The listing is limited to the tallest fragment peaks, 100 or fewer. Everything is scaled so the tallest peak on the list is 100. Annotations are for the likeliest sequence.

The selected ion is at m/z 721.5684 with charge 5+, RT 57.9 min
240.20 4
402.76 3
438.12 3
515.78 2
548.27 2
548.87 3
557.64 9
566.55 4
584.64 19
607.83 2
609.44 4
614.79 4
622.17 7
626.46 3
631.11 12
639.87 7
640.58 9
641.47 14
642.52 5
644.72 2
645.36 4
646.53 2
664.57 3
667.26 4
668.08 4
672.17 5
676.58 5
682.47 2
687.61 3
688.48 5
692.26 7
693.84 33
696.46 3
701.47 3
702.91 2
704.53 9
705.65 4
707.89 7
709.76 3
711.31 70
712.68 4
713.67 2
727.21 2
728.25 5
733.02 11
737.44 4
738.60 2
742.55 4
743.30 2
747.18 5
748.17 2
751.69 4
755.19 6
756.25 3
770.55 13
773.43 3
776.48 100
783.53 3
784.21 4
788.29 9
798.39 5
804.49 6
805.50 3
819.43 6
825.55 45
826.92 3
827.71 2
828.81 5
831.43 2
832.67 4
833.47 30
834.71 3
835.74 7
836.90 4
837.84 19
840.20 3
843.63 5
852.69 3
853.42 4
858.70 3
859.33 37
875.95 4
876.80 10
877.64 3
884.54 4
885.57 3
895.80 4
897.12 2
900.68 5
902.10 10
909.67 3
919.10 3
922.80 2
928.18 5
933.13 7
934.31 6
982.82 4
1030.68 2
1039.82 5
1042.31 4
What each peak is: [(641.47, "y7+"), (804.49, "y8+"), (693.84, "y20+++"), (776.48, "y22+++"), (825.55, "y23+++"), (682.47, "b6+"), (631.11, "b11-H2O++"), (704.53, "b12-H2O++"), (584.64, "y17+++ or y6+"), (642.52, "y7+ isotope"), (805.50, "y8+ isotope")]
Potential peptides:
1) EKPTPEGYQTFFTPTEVGPHKVEVTYGGSPVPK, 90%
Modified residues: none
Formula: C166H247N39O51
Share of listed intensity explained: 32%
Cleavages seen: 6 of 32
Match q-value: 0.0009
Neutral mass: 3602.806 Da
Residues whose order the peaks leave open: E1-E6, G7-T10, F12-T13, P14-T25, G27-K33

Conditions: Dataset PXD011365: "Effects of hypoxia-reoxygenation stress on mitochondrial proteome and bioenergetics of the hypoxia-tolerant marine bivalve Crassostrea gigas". Sample origin: Magallana gigas. Cleaved with trypsin. Fragment ions were generated by CID. Low-resolution MS/MS; allow 0.5 m/z on fragment masses.